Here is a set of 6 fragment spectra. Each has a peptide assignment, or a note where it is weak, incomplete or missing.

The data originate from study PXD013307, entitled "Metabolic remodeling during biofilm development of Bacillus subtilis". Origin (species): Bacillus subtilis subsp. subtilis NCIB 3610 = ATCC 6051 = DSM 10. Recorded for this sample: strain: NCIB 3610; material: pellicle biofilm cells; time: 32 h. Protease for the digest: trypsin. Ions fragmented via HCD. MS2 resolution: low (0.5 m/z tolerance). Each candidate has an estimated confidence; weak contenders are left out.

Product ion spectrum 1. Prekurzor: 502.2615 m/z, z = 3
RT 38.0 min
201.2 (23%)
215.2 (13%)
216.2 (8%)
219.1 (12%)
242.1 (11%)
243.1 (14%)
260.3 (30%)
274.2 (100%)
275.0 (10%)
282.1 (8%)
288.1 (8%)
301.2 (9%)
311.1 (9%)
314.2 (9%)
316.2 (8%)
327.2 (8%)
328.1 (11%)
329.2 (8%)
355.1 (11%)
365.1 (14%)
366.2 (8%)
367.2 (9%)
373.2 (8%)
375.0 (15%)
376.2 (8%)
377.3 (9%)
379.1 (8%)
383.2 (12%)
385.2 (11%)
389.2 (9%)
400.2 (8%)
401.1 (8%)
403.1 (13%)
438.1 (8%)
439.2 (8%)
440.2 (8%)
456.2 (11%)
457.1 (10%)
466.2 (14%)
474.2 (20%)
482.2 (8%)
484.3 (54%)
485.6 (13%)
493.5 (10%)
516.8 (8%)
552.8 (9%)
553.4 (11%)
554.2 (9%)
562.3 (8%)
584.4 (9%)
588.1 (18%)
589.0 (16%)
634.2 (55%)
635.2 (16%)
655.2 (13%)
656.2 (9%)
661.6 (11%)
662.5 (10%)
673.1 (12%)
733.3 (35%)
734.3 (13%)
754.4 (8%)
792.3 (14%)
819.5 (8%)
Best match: QLSQDTVVGGMEIK, probability 99%
Peak labels:
y2 +IK	260.3
y3 +E	389.2
y6 +GGM	634.2
y7 +V	733.3
y7++	367.2
b6	673.1
b10++	493.5
y2-NH3	243.1
b4-NH3	440.2
b6-H2O	655.2
b7-H2O	754.4
b10-H2O++	484.3
b2 or y2-H2O	242.1
y6 isotope	635.2
y7 isotope	734.3

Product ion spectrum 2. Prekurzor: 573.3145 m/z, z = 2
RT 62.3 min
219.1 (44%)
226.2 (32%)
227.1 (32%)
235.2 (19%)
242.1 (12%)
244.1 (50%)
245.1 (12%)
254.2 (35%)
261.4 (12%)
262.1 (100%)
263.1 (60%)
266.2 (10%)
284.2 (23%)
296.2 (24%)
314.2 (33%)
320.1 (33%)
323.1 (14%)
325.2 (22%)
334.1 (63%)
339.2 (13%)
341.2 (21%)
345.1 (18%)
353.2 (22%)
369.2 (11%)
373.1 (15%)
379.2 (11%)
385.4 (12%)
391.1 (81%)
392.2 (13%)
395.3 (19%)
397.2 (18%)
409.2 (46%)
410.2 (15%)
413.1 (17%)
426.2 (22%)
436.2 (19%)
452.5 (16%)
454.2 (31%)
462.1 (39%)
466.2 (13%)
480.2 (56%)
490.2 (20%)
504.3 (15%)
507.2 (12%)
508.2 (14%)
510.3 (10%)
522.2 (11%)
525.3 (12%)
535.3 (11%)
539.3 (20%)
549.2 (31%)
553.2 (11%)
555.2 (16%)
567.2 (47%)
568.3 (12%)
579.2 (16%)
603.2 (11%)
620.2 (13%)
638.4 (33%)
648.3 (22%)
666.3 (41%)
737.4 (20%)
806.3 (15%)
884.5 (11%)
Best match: GPVSLLVAFDGA, probability 99%
Peak labels:
y3 +DGA	262.1
y4 +F	409.2
y5 +A	480.2
y6 +V	579.2
b3 +GPV	254.2
b4 +S	341.2
b5 +L	454.2
b6 +L	567.2
b7 +V	666.3
b8 +A	737.4
b9 +F	884.5
b4-H2O	323.1
b5-H2O	436.2
b7-H2O	648.3
a3	226.2
a5	426.2
y4 isotope	410.2
b6 isotope	568.3

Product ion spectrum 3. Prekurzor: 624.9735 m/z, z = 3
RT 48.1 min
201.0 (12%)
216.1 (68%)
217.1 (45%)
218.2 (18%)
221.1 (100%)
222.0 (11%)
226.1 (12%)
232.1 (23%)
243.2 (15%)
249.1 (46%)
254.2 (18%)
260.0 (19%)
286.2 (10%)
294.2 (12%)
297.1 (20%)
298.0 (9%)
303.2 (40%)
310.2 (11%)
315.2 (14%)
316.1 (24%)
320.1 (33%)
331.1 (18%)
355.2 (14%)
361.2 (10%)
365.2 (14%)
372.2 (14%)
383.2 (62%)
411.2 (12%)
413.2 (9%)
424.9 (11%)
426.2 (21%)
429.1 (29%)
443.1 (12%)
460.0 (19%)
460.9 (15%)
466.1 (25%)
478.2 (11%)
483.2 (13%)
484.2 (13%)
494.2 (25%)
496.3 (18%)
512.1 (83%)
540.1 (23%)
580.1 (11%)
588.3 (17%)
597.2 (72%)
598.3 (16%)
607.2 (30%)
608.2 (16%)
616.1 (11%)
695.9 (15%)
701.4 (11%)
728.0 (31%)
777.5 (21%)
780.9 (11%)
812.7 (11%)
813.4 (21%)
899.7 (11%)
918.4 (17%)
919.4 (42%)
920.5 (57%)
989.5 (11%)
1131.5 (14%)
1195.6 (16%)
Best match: TFAVC[Carbamidomethyl]VTMDM[Oxidation]LGLDKR, probability 80%; alternatively TFAVC[Carbamidomethyl]VTM[Oxidation]DMLGLDKR, probability 15%
Peak labels under the best match:
y2 +KR	303.2
y5 +GLD	588.3
y6 +L	701.4
y7++ +M[Oxidation]	424.9
y10 +TMD	1195.6
y12++ +C[Carbamidomethyl]V	728.0
y13++ +V	777.5
b2 +TF	249.1
b3 +A	320.1
y2-NH3	286.2
a2	221.1

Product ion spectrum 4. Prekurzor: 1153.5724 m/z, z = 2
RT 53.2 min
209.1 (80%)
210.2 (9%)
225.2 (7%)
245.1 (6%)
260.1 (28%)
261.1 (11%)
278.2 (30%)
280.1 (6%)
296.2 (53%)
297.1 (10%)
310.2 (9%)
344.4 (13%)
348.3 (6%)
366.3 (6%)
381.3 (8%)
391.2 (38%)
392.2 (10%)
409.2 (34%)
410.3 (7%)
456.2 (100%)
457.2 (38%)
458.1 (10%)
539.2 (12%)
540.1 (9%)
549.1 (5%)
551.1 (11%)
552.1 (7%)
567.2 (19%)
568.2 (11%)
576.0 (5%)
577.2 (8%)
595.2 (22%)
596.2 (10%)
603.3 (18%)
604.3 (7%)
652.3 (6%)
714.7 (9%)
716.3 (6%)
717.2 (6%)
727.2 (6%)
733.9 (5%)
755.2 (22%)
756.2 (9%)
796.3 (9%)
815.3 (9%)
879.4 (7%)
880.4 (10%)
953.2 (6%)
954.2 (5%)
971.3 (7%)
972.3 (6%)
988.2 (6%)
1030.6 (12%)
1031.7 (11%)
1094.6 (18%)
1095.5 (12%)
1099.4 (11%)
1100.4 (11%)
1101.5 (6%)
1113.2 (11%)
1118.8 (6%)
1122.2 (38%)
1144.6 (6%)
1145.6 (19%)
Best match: AHSLWC[Carbamidomethyl]SEQLSQYLM[Oxidation]PVIK, probability 99%
Peak labels:
y2 +IK	260.1
y4 +PV	456.2
y5 +M[Oxidation]	603.3
y6 +L	716.3
y7 +Y	879.4
y9 +SQ	1094.6
b2 +AH	209.1
b3 +S	296.2
b4 +L	409.2
b5 +W	595.2
b6 +C[Carbamidomethyl]	755.2
b8 +SE	971.3
b9 +Q	1099.4
b3-H2O	278.2
b4-H2O	391.2
b5-H2O	577.2
b8-H2O	953.2
a5	567.2
precursor-H2O++	1144.6
b4-H2O isotope	392.2
b4 isotope	410.3
y4 isotope	457.2
b5 isotope	596.2
b6 isotope	756.2
y9 isotope	1095.5

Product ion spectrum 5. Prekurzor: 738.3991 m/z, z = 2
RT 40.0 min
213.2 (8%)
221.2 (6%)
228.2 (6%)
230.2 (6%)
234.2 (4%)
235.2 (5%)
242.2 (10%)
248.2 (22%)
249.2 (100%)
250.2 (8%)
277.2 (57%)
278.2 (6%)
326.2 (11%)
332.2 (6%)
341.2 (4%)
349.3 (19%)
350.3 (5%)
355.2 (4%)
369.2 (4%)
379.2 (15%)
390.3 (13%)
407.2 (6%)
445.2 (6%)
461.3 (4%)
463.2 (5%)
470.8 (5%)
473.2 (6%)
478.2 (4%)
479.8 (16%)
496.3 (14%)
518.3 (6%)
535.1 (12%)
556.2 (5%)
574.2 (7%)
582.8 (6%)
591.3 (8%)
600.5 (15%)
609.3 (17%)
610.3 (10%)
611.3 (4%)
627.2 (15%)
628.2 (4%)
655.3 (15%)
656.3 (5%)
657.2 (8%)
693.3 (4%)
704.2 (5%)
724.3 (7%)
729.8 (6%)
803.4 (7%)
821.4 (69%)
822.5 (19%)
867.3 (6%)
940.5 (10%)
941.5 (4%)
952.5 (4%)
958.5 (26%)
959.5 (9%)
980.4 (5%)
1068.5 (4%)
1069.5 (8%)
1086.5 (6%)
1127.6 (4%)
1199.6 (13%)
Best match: YILQHPDIFTTK, probability 99%
Peak labels:
y2 +TK	248.2
y3 +T	349.3
y4 +F	496.3
y5 +I	609.3
y7 +PD	821.4
y8 +H	958.5
y8++	479.8
y9 +Q	1086.5
y10 +L	1199.6
y10++	600.5
b2 +YI	277.2
b3 +L	390.3
b4 +Q	518.3
b5 +H	655.3
b7 +PD	867.3
b8 +I	980.4
b9 +F	1127.6
y2-H2O	230.2
y3-NH3	332.2
y4-H2O	478.2
y7-H2O	803.4
y8-H2O	940.5
y9-H2O	1068.5
y9-NH3	1069.5
a2	249.2
a8	952.5
y3 isotope	350.3
b5 isotope	656.3
y7 isotope	822.5
y8 isotope	959.5

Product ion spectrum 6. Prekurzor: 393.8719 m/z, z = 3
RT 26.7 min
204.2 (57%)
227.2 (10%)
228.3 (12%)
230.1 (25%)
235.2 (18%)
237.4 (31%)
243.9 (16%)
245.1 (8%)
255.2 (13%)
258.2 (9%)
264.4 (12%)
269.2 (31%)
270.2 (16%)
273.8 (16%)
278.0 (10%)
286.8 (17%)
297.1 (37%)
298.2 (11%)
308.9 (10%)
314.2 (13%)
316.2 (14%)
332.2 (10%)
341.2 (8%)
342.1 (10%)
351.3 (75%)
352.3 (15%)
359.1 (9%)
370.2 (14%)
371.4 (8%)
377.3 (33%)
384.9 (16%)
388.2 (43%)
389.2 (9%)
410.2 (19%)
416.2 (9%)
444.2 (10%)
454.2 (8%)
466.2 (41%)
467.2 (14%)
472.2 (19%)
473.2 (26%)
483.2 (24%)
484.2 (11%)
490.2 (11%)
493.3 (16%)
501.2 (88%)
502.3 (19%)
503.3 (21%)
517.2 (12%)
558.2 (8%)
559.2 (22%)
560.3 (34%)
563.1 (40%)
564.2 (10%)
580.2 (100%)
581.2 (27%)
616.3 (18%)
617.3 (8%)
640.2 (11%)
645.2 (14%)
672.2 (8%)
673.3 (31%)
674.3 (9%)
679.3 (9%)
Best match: GKSDLVNDFGK, probability 99%
Peak labels:
y2 +GK	204.2
y3 +F	351.3
y4 +D	466.2
y5 +N	580.2
y6 +V	679.3
y8++ +DL	454.2
b5	501.2
b10++	517.2
b4-H2O	370.2
y3 isotope	352.3
y4 isotope	467.2
b5 isotope	502.3
y5 isotope	581.2